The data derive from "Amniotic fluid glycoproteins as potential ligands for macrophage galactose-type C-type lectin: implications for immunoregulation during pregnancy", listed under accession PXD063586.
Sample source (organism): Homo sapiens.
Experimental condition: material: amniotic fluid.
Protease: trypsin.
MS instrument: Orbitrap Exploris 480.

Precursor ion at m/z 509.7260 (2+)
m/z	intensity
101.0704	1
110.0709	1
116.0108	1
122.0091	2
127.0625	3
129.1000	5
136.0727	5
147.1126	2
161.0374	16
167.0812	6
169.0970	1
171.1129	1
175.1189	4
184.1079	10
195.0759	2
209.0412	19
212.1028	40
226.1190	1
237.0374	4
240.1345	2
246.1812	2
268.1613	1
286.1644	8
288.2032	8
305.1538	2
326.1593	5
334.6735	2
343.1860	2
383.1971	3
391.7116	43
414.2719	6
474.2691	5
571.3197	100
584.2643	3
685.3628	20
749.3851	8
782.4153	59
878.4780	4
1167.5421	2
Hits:
* SC(mmts)PNPGEIR [0.99]
Elemental formula: C40H67N13O14S2 | Error: +0.3 ppm | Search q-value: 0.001 | Protein: Complement decay-accelerating factor (CD55, P08174) | Location: 162-170 | Precursor neutral mass: 1017.437 Da
Identified fragments: 175.12 is y1; 184.11 is int PN-CO; 209.04 is a2; 212.10 is int PN; 237.04 is b2; 286.16 is y5^2+; 288.20 is y2; 334.67 is y6-NH3^2+; 343.19 is y6^2+; 383.20 is y7-NH3^2+; 391.71 is y7^2+; 474.27 is y4; 571.32 is y5; 685.36 is y6; 782.42 is y7